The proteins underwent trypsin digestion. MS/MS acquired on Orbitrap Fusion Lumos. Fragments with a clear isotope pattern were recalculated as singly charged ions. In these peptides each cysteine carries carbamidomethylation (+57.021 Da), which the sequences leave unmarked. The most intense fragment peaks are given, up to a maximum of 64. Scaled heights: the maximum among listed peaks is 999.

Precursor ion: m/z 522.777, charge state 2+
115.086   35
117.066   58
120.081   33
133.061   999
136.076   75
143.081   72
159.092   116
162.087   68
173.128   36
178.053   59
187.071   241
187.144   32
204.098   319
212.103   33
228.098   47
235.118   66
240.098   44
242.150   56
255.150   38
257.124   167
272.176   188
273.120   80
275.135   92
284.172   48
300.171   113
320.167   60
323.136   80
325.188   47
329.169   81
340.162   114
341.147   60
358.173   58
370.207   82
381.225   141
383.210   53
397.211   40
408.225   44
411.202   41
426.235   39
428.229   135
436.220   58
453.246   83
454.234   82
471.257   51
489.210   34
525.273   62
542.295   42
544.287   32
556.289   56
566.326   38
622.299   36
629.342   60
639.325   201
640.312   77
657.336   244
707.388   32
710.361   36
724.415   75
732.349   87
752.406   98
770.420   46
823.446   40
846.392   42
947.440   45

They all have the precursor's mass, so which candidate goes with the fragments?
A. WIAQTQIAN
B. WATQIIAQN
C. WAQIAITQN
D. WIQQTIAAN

Which one? D, WIQQTIAAN. For the b and y ions, the match counts are 3 for A, 1 for B, 1 for C and 8 for D.

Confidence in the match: 99%
Matched peaks: internal AA-28 (115.086) | y1 (133.061) | internal AA (143.081) | W immonium (159.092) | y2-17 (187.071) | y2 (204.098) | internal IQ (242.150) | y3-18 (257.124) | a2 (272.176) | y3 (275.135) | b2 (300.171) | internal QQT-18 (340.162) | internal QQT (358.173) | y4-18 (370.207) | b3-17 (411.202) | b3 (428.229) | y5-18 (471.257) | b4 (556.289) | a5 (629.342) | b5-18 (639.325) | b5-17 (640.312) | b5 (657.336) | b6-18 (752.406) | b6 (770.420) | b7-18 (823.446)